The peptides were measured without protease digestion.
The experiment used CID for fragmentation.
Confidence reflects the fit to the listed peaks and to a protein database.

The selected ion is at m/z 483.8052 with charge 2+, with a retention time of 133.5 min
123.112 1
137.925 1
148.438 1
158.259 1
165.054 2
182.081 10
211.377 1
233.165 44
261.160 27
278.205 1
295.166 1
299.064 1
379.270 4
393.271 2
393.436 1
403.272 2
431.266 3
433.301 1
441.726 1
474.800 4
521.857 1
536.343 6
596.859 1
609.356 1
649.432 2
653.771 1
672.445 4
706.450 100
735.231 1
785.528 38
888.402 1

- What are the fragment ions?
  182.081 y1+ +Y
295.166 y2+ +I
536.343 y4+ +KI
649.432 y5+ +I
706.450 y6+ +G
261.160 b2+ +FI
431.266 b4+ +GI
672.445 b6+ +KI
785.528 b7+ +I
393.271 b7++
233.165 a2+
403.272 a4+
474.800 parent-H2O++

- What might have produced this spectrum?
    FIGIKIIY, 99%

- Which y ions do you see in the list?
  y1, y2, y4, y5 and y6.